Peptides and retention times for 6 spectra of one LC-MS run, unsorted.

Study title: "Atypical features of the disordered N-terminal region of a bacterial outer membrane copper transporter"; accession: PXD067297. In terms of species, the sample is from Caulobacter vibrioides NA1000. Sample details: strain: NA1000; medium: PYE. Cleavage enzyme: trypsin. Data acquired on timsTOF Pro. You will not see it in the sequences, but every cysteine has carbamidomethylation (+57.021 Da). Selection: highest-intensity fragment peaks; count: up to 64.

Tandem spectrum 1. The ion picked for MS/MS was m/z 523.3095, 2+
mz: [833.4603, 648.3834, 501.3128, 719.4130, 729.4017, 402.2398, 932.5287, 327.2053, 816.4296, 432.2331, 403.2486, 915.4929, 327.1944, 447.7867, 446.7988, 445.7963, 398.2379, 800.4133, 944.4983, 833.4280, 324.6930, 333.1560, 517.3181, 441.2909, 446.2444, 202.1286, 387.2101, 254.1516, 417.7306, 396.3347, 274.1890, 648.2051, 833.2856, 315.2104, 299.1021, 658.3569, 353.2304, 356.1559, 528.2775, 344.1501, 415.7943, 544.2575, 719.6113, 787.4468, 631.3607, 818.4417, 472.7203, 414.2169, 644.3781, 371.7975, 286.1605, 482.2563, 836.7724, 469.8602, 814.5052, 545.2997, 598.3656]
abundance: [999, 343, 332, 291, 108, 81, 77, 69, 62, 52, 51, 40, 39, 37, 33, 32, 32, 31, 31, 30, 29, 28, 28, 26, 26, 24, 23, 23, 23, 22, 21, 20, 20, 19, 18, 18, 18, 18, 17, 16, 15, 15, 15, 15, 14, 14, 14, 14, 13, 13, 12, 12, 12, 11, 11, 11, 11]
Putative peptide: LVNAFVQVR
Certainty: secure, 99%
Fragment annotation: 274.1890 = y2; 324.6930 = y5^2+; 327.2053 = b3; 333.1560 = int. NAF; 398.2379 = b4; 402.2398 = y3; 501.3128 = y4; 528.2775 = b5-NH3; 545.2997 = b5; 631.3607 = y5-NH3; 644.3781 = b6; 648.3834 = y5; 719.4130 = y6; 816.4296 = y7-NH3; 833.4603 = y7; 915.4929 = y8-NH3; 932.5287 = y8
Eluted at 30.8 min

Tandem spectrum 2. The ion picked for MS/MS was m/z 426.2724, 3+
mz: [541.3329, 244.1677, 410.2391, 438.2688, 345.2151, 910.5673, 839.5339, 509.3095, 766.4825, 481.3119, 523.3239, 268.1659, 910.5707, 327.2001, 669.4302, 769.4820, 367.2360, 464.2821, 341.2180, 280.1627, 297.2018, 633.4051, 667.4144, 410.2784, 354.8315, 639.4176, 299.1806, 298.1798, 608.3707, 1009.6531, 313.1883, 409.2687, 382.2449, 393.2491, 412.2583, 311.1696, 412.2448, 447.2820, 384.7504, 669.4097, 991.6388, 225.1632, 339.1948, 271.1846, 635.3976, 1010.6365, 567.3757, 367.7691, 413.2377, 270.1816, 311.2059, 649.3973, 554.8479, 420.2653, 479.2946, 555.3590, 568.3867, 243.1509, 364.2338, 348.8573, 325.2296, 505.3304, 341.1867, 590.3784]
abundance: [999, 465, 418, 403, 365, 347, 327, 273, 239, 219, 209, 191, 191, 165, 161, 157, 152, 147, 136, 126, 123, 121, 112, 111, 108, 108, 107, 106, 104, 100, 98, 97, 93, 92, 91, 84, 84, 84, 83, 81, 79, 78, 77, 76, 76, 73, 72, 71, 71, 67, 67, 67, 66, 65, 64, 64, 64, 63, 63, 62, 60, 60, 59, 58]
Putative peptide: PAVVAAVKPVTPK
Certainty: secure, 99%
Fragment annotation: 244.1677 = y2; 268.1659 = b3; 270.1816 = int. AVV; 327.2001 = y3-H2O; 341.2180 = int. AVVA; 345.2151 = y3; 367.2360 = b4; 384.7504 = y7^2+; 410.2784 = a5; 420.2653 = y8^2+; 438.2688 = b5; 447.2820 = y9-NH3^2+; 481.3119 = a6; 505.3304 = y10^2+; 509.3095 = b6; 523.3239 = y5-H2O; 541.3329 = y5; 554.8479 = y11^2+; 590.3784 = y12^2+; 608.3707 = b7; 669.4302 = y6; 839.5339 = y8; 910.5707 = y9; 991.6388 = y10-H2O; 1009.6531 = y10
Eluted at 21.2 min

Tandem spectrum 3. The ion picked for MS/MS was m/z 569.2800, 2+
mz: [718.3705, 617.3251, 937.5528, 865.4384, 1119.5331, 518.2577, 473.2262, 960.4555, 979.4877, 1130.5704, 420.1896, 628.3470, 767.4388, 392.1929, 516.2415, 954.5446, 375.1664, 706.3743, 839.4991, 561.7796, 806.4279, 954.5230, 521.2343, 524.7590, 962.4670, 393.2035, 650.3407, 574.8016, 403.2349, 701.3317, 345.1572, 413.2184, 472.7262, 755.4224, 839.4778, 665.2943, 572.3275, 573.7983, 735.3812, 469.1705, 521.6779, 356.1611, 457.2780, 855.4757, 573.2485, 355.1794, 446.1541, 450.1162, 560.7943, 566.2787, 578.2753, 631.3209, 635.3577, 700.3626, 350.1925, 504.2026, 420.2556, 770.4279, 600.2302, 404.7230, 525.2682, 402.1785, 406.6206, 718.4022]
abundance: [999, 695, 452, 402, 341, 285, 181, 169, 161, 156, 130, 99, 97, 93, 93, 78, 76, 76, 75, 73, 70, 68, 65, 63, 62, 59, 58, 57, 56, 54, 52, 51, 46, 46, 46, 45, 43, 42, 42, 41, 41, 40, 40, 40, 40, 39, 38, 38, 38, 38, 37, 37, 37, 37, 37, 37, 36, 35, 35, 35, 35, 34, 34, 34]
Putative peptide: ASNFTVDGQAK
Certainty: secure, 99%
Fragment annotation: 392.1929 = a4; 402.1785 = b4-H2O; 403.2349 = y4; 420.1896 = b4; 504.2026 = b5-NH3; 518.2577 = y5; 521.2343 = b5; 524.7590 = y10-H2O^2+; 617.3251 = y6; 700.3626 = y7-H2O; 718.3705 = y7; 865.4384 = y8; 962.4670 = y9-NH3; 979.4877 = y9
Eluted at 15.5 min

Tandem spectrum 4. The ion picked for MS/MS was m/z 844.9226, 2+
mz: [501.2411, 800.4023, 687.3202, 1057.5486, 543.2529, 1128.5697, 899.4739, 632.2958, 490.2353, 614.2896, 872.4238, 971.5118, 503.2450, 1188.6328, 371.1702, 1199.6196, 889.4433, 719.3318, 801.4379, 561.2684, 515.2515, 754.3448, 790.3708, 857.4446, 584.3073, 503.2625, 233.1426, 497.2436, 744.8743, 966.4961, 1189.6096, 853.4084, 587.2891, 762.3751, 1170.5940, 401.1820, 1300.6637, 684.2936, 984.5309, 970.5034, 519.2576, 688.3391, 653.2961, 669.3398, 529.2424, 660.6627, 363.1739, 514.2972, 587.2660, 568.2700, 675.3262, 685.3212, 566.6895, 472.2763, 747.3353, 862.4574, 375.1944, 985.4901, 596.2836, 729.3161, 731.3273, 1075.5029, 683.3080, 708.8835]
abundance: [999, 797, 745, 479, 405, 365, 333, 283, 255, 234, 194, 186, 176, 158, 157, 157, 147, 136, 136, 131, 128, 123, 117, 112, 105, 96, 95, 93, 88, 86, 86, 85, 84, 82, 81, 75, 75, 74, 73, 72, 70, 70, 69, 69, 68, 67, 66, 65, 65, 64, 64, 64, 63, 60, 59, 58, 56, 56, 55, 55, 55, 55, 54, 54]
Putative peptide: TTWTAASAVLWPGDGR
Certainty: secure, 99%
Fragment annotation: 371.1702 = b3-H2O; 490.2353 = b4; 501.2411 = y5; 543.2529 = b5-H2O; 561.2684 = b5; 614.2896 = b6-H2O; 632.2958 = b6; 687.3202 = y6; 719.3318 = b7; 762.3751 = a8; 790.3708 = b8; 800.4023 = y7; 889.4433 = b9; 899.4739 = y8; 970.5034 = y9; 984.5309 = b10-H2O; 1057.5486 = y10; 1128.5697 = y11; 1170.5940 = b11-H2O; 1199.6196 = y12; 1300.6637 = y13
Eluted at 43.4 min

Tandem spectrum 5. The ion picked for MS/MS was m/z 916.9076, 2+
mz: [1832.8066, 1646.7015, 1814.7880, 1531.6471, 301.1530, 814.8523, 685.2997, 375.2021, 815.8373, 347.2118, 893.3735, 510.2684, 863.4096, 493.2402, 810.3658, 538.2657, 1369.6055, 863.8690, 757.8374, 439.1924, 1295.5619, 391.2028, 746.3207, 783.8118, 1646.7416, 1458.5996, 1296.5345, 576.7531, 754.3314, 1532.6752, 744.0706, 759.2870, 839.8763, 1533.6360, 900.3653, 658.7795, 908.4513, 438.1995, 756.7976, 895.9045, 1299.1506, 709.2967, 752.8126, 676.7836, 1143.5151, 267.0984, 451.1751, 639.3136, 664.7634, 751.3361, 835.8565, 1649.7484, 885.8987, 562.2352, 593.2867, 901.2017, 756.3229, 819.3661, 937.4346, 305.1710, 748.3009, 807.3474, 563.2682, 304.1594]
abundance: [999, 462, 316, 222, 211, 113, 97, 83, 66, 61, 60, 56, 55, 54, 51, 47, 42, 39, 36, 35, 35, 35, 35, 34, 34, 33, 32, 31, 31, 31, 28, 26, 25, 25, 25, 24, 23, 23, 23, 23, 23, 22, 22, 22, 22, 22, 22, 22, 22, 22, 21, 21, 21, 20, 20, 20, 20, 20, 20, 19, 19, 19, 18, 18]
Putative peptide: VGFAYTDTDRENYNPA
Certainty: secure, 99%
Fragment annotation: 301.1530 = y3; 375.2021 = b4; 510.2684 = a5; 538.2657 = b5; 639.3136 = b6; 676.7836 = b12-NH3^2+; 685.2997 = b12^2+; 754.3314 = b7; 756.3229 = y13-H2O^2+; 757.8374 = b13-H2O^2+; 814.8523 = b14-H2O^2+; 863.4096 = y7; 863.8690 = b15-NH3^2+; 1295.5619 = y11; 1369.6055 = b12; 1458.5996 = y12; 1532.6752 = b13; 1646.7015 = b14; 1832.8066 = parent
Eluted at 28.2 min

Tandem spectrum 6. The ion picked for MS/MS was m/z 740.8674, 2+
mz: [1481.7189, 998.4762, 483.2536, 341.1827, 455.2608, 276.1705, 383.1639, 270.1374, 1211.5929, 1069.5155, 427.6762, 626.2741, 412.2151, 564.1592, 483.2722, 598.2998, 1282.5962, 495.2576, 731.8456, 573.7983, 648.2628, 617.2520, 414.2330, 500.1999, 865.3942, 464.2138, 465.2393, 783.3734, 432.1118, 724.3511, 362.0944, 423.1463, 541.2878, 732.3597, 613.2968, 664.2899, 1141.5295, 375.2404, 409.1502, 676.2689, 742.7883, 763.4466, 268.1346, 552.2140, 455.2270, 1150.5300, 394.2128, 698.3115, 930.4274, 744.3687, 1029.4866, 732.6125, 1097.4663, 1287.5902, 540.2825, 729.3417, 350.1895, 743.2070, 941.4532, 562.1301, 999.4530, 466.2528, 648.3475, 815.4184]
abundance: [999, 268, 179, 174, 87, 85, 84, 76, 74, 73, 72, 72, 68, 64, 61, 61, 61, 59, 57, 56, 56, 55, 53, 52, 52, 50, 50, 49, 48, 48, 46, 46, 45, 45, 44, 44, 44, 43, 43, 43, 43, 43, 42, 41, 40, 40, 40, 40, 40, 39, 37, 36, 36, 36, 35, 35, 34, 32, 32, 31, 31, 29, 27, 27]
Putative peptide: PTAAAAGGTMNYVTR
Certainty: secure, 99%
Fragment annotation: 276.1705 = y2; 341.1827 = b4; 375.2404 = y3; 394.2128 = b5-H2O; 412.2151 = b5; 455.2608 = a6; 465.2393 = b6-H2O; 483.2536 = b6; 540.2825 = b7; 731.8456 = parent-H2O^2+; 732.3597 = parent-NH3^2+; 783.3734 = y6; 941.4532 = y8; 998.4762 = y9; 1069.5155 = y10; 1211.5929 = y12; 1282.5962 = y13
Eluted at 31.8 min